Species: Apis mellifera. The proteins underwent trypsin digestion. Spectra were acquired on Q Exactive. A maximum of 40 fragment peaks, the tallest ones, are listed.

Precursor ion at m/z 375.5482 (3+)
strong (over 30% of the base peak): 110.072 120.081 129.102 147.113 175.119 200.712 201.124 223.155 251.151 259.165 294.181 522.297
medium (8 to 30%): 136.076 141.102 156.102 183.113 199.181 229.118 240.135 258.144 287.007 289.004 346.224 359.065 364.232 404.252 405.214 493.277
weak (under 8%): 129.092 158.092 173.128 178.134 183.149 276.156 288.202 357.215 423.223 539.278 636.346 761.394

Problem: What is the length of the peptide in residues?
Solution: Number of residues: 9.

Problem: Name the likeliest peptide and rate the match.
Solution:
* HIIEEVKEK (firm, 99%)

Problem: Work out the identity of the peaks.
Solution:
| m/z | ion |
|---|---|
| 129.10 | y1-H2O+ |
| 110.07 | immonium H |
| 147.11 | y1+ |
| 223.16 | a2+ |
| 251.15 | b2+ |
| 346.22 | b3-H2O+ |
| 258.14 | y2-H2O+ |
| 493.28 | b4+ |
| 364.23 | b3+ |
| 404.25 | y3+ |
| 276.16 | y2+ |
| 357.22 | EVK internal |
| 761.39 | y6+ |

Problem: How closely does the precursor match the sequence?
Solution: m/z (calc) = 375.5485; error = -0.8 ppm.

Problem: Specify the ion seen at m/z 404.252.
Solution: The identity of the m/z 404.252 peak is y3+: the last 3 residues (KEK), charge 1+.

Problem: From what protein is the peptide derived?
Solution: Microtubule-associated protein futsch (LOC725131, A0A7M7SP15), residues 1163 to 1171.

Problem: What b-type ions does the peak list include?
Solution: b2, b3 and b4.